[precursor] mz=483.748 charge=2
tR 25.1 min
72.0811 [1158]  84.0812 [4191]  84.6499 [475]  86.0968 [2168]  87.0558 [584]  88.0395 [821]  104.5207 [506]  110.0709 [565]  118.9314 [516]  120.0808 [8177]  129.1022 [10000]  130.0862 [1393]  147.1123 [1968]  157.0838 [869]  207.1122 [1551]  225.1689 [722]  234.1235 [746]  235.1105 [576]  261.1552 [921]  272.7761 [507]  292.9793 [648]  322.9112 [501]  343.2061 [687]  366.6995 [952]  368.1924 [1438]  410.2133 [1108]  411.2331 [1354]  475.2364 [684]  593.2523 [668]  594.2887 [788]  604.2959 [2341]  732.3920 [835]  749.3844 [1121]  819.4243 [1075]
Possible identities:
  FSKDDLNK | 99%
Modifications: none; Theoretical neutral mass: 965.4818 Da; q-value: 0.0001; Protein: Nitroreductase domain-containing protein (BATR1942_19600, A0ABM5M415); Position in protein: 105-112; Order taken from the database: none
Matched peaks:
y1: 147.1123
y2: 261.1552
y5: 604.2959
y6: 732.3920
y6^2+: 366.6995
y7: 819.4243
y7^2+: 410.2133
b2: 235.1105
b5: 593.2523
y1-18: 129.1022
y1-17: 130.0862
a2: 207.1122
precursor-17^2+: 475.2364
imm. K-17: 84.0812
imm. L/I: 86.0968
imm. N: 87.0558
imm. D: 88.0395
imm. F: 120.0808

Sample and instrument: The sample derives from Bacillus atrophaeus ATCC 9372. Sample conditions: strain: ATCC 9372; material: spores; extract: SDS-PAGE single band, trypsin digest. Digestion protease: trypsin. Note that the instrument was Q Exactive HF.